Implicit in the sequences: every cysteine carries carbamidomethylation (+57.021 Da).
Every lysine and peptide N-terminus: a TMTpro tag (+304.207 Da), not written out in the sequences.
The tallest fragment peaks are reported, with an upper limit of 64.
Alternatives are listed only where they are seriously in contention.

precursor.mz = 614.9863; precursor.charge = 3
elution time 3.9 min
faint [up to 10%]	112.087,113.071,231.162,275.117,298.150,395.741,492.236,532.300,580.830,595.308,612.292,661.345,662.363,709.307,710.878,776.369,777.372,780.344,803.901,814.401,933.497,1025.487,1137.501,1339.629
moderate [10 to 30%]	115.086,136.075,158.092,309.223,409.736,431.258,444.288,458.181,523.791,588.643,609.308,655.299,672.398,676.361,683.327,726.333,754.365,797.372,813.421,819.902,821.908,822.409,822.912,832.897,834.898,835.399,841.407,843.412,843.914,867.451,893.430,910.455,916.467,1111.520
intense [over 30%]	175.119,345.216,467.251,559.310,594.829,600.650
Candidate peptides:
1) RLDEDLAAYCR[Deamidated]R (90%)
Modified residues: citrullination on R11
Chemical formula: C71[13C]7H128N22[15N]2O25S
Mass error: -0.4 ppm
Intensity explained: 56%
Bond coverage: 9 of 11
Organism: Homo sapiens
Measured neutral mass: 1841.937 Da
Order not shown by the fragments: L2-D3, C10-R11
Peak identities: 467.251 [b5^2] | 175.119 [y1] | 345.216 [b3^2] | 594.829 [b8^2] | 559.310 [b7^2] | 609.308 [p-17^3] | 136.075 [immonium Y] | 910.455 [y7] | 916.467 [b5-17] | 797.372 [y6] | 726.333 [y5] | 676.361 [b9^2] | 523.791 [b6^2] | 893.430 [y7-17] | 409.736 [b4^2] | 158.092 [y1-17] | 672.398 [b3-17] | 655.299 [y4] | 112.087 [immonium R-17] | 1137.501 [y9-17] | 780.344 [y6-17] | 231.162 [b1^2] | 709.307 [y5-17] | 933.497 [b5] | 1025.487 [y8] | 492.236 [y3]

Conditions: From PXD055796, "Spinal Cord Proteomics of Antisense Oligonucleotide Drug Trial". Species: Homo sapiens. Recorded for this sample: run type: fraction series; material: spinal cord tissue; extract: high-pH reversed-phase peptide fraction; fraction: 57. The proteins underwent trypsin digestion. Tandem mass spectra were obtained on Orbitrap Astral by means of HCD fragmentation.